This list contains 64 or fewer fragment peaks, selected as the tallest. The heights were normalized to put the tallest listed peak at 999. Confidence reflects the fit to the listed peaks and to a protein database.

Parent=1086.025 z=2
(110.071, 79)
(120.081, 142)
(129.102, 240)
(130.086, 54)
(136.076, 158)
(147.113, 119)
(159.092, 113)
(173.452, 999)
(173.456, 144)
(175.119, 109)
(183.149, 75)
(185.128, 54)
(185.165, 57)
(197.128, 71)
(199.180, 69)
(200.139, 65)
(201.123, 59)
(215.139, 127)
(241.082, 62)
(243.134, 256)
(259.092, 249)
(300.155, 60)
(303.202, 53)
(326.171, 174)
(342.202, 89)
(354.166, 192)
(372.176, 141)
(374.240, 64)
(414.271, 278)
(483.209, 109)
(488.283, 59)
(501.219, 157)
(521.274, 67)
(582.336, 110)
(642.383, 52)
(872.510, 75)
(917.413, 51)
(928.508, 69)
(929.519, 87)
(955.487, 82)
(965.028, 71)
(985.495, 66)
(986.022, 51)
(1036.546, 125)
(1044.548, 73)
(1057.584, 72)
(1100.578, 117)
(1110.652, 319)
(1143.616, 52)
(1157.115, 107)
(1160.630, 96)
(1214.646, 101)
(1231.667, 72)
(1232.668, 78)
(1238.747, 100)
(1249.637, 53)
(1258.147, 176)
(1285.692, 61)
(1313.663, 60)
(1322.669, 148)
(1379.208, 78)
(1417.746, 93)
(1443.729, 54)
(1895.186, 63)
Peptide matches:
1. STDWTYWAGQVAYDIPAVK (90%)
Molecular formula: C102H143N23O30
Monoisotopic mass: 2170.0371 Da
Bonds covered: 7 of 18
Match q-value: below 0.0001
Protein match: Outer membrane porin (SMUL_0627, A0AA86ALN7)
Position in protein: 390-408
Organism: Sulfurospirillum multivorans
Observed mass: 2170.035 Da
Marked peaks: y4 414.271; y1-H2O 129.102; Y immonium 136.076; y1 147.113; W immonium 159.092; y12-NH3 1214.646; y11 1160.630; y13 1417.746; y12 isotope 1232.668; y12 1231.667; y9++ 488.283; y1-NH3 130.086; y6 642.383

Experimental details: The study covers Sulfurospirillum multivorans and Sulfurospirillum cavolei NBRC 109482. Digested with trypsin. Acquired on Orbitrap Fusion with HCD.